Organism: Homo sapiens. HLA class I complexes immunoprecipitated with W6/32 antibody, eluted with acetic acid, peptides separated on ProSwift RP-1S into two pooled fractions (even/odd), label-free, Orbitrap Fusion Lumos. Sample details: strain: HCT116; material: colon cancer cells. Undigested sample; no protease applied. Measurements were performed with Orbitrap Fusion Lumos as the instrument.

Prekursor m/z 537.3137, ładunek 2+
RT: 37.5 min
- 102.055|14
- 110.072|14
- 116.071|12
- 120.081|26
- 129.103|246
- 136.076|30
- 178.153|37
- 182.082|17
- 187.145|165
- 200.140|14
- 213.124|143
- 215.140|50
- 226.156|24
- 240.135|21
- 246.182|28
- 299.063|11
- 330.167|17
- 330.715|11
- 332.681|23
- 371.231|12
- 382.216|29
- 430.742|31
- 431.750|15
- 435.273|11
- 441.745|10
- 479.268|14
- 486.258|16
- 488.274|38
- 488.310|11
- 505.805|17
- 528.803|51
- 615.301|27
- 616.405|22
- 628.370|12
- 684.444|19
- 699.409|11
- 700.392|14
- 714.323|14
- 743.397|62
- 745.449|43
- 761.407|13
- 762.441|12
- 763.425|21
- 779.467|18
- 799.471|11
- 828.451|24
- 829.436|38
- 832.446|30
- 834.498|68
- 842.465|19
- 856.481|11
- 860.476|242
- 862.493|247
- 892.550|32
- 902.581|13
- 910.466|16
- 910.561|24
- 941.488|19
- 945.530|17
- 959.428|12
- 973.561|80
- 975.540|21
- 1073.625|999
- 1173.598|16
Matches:
- KLSQELEKV, probability 0.90
Modified residues: none
Chemical formula: C47H84N12O16
Calculated mass: 1072.6128 Da
Error: +0.0 ppm
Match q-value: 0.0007
Taxon: Homo sapiens
Neutral mass: 1072.613 Da
Interpreted peaks:
immonium E: 102.055
y2: 246.182
y4: 488.310
precursor-NH3++: 528.803
b6: 699.409
b7: 828.451
y7: 832.446
y8: 945.530
precursor: 1073.625